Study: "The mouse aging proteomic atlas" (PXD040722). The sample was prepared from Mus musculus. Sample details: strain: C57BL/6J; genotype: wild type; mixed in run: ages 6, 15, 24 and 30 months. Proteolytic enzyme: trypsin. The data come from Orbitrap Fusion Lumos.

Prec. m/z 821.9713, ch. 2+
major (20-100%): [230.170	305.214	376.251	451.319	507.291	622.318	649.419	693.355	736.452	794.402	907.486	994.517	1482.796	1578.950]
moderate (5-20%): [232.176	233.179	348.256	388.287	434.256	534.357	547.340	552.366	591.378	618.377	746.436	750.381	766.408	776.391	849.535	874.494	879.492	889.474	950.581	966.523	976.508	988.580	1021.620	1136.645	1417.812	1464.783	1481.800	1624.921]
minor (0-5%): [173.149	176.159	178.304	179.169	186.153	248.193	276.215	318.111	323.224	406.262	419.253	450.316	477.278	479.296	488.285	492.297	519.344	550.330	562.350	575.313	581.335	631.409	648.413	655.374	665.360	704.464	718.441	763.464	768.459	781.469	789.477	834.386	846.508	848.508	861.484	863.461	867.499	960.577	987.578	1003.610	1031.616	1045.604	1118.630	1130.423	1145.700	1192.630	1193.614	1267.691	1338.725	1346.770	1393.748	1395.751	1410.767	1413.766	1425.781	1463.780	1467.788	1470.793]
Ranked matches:
* (+304.21)-AMDATLSPTK(+304.21) - high
Theoretical neutral mass: 1641.9257 Da
Precursor mass error: +1.4 ppm
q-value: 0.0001
Protein match: Microtubule-actin cross-linking factor 1, isoforms 1/2/3/4 (Macf1, Q9QXZ0)
Taxon: Mus musculus
Annotated peaks:
cleaved tag 305.21
internal MDA 318.11
a1 348.26
b1 376.25
y1 451.32
a2 479.30
b2 507.29
y2-H2O 534.36
y2 552.37
b3 622.32
y3-H2O 631.41
y3 649.42
a4 665.36
b4 693.36
y4-H2O 718.44
y4 736.45
a5 766.41
b5-H2O 776.39
b5 794.40
y5 849.54
a6 879.49
b6-H2O 889.47
b6 907.49
y6 950.58
a7 966.52
b7-H2O 976.51
b7 994.52
y7-H2O 1003.61
y7 1021.62
y8-H2O 1118.63
y8 1136.65
y9 1267.69